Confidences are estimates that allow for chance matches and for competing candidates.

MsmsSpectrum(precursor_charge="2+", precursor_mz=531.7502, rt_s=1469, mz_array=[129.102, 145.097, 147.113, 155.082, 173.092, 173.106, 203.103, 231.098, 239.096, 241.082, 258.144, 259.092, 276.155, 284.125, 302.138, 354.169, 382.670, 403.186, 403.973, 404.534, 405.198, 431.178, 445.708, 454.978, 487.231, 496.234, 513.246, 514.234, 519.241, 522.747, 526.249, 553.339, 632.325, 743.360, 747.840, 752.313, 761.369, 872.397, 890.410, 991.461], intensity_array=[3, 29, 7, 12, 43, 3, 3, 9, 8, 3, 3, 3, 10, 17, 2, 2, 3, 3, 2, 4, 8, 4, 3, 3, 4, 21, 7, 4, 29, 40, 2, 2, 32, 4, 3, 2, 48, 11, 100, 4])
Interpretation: ATEELNEEK (99%)
Theoretical neutral mass: 1061.4877 Da; Explained intensity: 91%; Cleavages seen: 8 of 8; From protein: Coiled-coil domain-containing protein 172 (CCDC172, P0C7W6); Position in protein: 41-49; Organism: Homo sapiens; Neutral mass: 1061.486 Da; Stretches of unproven order: none
Assigned peaks: 147.113: y1 +K | 276.155: y2 +E | 405.198: y3 +E | 519.241: y4 +N | 632.325: y5 +L | 761.369: y6 +E | 890.410: y7 +E | 445.708: y7 2+ | 991.461: y8 +T | 496.234: y8 2+ | 173.092: b2 +AT | 302.138: b3 +E | 431.178: b4 +E | 129.102: y1-H2O | 258.144: y2-H2O | 743.360: y6-H2O | 872.397: y7-H2O | 487.231: y8-H2O 2+ | 155.082: b2-H2O | 284.125: b3-H2O | 526.249: b5-H2O | 145.097: a2 | 403.186: a4 | 522.747: precursor-H2O 2+ | 203.103: int TE-CO | 231.098: int TE | 241.082: int EE-H2O | 259.092: int EE

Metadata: This one is from Homo sapiens. Peptides were produced with trypsin as the protease. Fragmentation method: HCD.